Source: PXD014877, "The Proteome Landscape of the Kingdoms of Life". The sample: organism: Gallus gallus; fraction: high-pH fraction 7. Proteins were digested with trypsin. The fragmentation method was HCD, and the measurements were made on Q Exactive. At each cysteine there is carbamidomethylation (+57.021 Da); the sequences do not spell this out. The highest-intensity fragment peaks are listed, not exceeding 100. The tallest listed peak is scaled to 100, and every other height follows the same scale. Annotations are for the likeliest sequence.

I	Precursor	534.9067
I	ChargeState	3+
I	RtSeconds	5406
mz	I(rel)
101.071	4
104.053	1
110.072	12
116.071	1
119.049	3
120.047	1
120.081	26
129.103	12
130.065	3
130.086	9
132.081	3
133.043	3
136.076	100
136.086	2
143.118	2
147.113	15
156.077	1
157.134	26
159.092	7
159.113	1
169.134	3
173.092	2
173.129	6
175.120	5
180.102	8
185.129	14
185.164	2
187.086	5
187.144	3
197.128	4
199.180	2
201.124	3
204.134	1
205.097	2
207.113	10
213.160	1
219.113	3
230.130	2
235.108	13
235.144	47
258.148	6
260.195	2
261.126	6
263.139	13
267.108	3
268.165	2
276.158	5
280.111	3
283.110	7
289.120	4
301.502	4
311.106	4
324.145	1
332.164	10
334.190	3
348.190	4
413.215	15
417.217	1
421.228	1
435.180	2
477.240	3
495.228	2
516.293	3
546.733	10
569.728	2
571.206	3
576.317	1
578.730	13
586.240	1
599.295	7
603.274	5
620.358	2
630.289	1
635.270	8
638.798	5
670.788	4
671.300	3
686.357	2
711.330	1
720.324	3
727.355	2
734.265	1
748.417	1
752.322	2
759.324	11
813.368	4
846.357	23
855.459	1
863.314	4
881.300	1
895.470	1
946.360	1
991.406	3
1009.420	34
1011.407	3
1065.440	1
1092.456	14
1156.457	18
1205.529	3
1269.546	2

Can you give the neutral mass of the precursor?
1601.698 Da, where the mass equals 3 times (m/z − 1.00728).

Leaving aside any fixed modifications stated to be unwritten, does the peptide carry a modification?
Yes, the peptide has oxidation on M5.

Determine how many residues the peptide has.
Residues: 12.

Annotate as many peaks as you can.
104.053,imm M
110.072,imm H
129.103,y1-H2O
130.086,y1-NH3
133.043,imm C(cam)
136.076,imm Y
147.113,y1
157.134,internal AI-CO
159.092,imm W
185.129,internal AI
207.113,y3(2+)
235.108,internal YA
235.144,a2
258.148,y2-H2O
261.126,internal IM(ox)
263.139,b2
267.108,internal HE
276.158,y2
283.110,internal M(ox)Y-CO
311.106,internal M(ox)Y
324.145,internal WH
332.164,internal AIM(ox)
348.190,internal YAI
413.215,y3
495.228,internal YAIM(ox)
546.733,y8-CH4SO(2+)
569.728,y8-H2O(2+)
571.206,internal SCWH
578.730,y8(2+)
599.295,y4
603.274,y9-CH4SO(2+)
635.270,y9(2+)
638.798,y10-CH4SO(2+)
670.788,y10(2+)
720.324,y11-CH4SO(2+)
752.322,y11(2+)
759.324,y5
846.357,y6
991.406,y7-H2O
1009.420,y7
1092.456,y8-CH4SO
1156.457,y8
1269.546,y9

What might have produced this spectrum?
1. VYAIM(ox)YSCWHEK	99%

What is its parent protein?
Tyrosine-protein kinase BTK (BTK, Q8JH64, Gallus gallus), residues 624 to 635; number of other genes with the same peptide: 2.

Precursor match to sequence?
m/z calculated: 534.9075. Resulting error: -1.5 ppm.

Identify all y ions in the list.
y1, y2, y3, y4, y5, y6, y7, y8, y9, y10 and y11.